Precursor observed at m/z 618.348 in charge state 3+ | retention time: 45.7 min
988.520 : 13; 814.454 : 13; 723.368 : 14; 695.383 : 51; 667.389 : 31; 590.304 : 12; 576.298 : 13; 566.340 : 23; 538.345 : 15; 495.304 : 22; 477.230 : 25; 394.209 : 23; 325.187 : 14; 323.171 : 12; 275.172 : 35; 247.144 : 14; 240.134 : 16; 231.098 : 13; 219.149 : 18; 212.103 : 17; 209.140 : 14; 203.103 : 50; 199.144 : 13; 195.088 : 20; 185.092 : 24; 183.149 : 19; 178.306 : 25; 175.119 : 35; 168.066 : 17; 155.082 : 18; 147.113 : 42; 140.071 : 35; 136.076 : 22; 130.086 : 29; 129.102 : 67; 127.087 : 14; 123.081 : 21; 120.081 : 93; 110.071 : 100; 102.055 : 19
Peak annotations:
- y1 +K, 147.11
- b5, 495.30
- b6 +A, 566.34
- b7 +E, 695.38
- y1-H2O, 129.10
- y1-NH3, 130.09
- a6, 538.35
- a7, 667.39
- int PAA, 240.13
- int PGPA, 323.17
- int PGPAA, 394.21
- immonium E, 102.06
- immonium F, 120.08
Interpretation: RGPIAAEFSSPGPAAIALK 0.60
Likely also present: TEGM(ox)DFHVVVFVSDGAK, 3+, precursor 618.63. Ions: b2 231.10, y3 275.17, y5 477.23, y6 576.30, y7 723.37

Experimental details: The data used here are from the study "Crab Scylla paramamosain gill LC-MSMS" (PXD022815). Source organism: Scylla paramamosain. The proteins had been digested by trypsin. The fragmentation method was HCD, and the measurements were made on Orbitrap Fusion Lumos.